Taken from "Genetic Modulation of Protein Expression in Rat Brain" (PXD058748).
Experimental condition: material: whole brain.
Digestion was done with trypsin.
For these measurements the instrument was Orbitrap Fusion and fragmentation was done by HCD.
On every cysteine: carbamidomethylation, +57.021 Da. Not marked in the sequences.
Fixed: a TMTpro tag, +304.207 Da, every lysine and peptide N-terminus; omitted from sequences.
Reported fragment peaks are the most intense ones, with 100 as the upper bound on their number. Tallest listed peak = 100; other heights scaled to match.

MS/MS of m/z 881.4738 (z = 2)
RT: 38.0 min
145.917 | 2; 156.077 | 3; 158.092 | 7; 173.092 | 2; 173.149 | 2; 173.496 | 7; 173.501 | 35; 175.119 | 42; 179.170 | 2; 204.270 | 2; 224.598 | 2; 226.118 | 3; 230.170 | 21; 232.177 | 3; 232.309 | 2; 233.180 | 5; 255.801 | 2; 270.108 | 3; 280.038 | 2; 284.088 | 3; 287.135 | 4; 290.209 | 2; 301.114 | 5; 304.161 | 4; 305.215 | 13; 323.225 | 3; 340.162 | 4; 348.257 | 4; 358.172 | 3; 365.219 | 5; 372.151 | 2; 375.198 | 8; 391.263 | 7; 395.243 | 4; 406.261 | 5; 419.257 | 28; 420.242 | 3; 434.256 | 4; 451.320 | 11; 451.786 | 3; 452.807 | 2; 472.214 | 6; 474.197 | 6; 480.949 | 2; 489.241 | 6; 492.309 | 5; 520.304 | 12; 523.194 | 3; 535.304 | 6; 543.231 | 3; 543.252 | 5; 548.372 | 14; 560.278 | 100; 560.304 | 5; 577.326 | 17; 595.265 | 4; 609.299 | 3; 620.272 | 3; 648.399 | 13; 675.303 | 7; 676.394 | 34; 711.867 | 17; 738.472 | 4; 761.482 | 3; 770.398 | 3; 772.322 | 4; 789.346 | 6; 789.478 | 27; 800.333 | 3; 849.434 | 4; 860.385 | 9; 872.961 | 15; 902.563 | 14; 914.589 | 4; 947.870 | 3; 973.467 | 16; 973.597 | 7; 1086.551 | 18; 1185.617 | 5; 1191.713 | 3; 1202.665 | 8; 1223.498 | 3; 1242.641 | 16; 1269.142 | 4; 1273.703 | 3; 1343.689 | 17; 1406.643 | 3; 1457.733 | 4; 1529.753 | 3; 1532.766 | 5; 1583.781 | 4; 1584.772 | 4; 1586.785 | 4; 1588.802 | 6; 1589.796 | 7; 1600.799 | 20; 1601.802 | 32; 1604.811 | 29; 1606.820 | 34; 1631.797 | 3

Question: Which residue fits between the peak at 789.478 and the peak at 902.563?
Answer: Observed 113.085, residue mass 113.084, matched to leucine or isoleucine (L/I).

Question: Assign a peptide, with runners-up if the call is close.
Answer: NTGVILANDANAER
Conf.: 99%

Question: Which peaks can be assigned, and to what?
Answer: 158.092 [y1-NH3], 175.119 [y1], 287.135 [y2-NH3], 301.114 [int(AND)], 304.161 [y2], 305.215 [tag ion], 358.172 [y3-NH3], 372.151 [int(ANDA)], 375.198 [y3], 391.263 [a1], 419.257 [b1], 472.214 [y4-NH3], 489.241 [y4], 492.309 [a2], 520.304 [b2], 543.252 [y5-NH3], 560.278 [y5], 560.304 [b3-NH3], 577.326 [b3], 648.399 [a4], 675.303 [y6], 676.394 [b4], 761.482 [a5], 772.322 [y7-NH3], 789.346 [y7], 789.478 [b5], 860.385 [y8], 872.961 [precursor-NH3++], 902.563 [b6], 973.467 [y9], 973.597 [b7], 1086.551 [y10], 1185.617 [y11], 1202.665 [b9], 1242.641 [y12], 1273.703 [b10], 1343.689 [y13]

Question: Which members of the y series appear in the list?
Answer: y1, y2, y3, y4, y5, y6, y7, y8, y9, y10, y11, y12 and y13.

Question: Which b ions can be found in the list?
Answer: b1, b2, b3, b4, b5, b6, b7, b9 and b10.